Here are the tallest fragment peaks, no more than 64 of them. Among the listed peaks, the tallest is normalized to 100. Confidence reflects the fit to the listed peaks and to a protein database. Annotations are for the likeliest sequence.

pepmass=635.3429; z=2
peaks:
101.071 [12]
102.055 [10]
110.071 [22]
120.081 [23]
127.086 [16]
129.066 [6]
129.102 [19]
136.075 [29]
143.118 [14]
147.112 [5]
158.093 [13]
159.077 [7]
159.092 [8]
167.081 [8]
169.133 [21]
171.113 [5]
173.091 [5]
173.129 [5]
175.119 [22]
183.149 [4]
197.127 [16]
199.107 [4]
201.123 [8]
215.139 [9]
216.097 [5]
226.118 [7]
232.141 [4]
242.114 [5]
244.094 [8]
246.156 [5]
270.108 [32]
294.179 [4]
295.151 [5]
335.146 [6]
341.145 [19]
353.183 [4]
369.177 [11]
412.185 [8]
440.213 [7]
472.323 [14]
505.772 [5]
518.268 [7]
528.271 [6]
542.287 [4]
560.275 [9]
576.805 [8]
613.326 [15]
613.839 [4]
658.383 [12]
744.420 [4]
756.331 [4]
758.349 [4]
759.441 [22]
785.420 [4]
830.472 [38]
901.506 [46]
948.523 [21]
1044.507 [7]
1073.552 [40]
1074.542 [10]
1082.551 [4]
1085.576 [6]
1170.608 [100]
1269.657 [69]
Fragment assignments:
175.119  y1
472.323  y4
658.383  y6
759.441  y7
830.472  y8
901.506  y9
1073.552  y10
1170.608  y11
197.127  b2
369.177  b3
440.213  b4
158.093  y1-NH3
528.271  y10-H2O^2+
576.805  y11-H2O^2+
169.133  a2
173.091  int(AT)
216.097  int(D[+57.0215]A-CO)
242.114  int(PD[+57.0215]-CO)
244.094  int(D[+57.0215]A)
270.108  int(PD[+57.0215])
341.145  int(PD[+57.0215]A)
Possible sequences:
* VPD[+57.0215]AATADALIR (confidence 90%)
Formula: C54H92N16O19
Calculated mass: 1268.6725 Da
Precursor mass error: -1.0 ppm
Bonds covered: 8 of 11
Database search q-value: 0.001
Neutral mass: 1268.671 Da

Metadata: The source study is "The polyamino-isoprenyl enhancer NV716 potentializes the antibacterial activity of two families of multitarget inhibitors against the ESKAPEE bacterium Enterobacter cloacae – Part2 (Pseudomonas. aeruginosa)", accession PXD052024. The sample comes from Pseudomonas aeruginosa BWHPSA046. The sample: strain: PAO1; material: total cell lysate; extract: streptavidin enrichment of desthiobiotin-clicked proteins. Digestion of the proteins employed trypsin. The spectra were recorded on Q Exactive Plus. These are deconvoluted peaks, so an ion of higher charge, the precursor included, can appear at its 1+ m/z.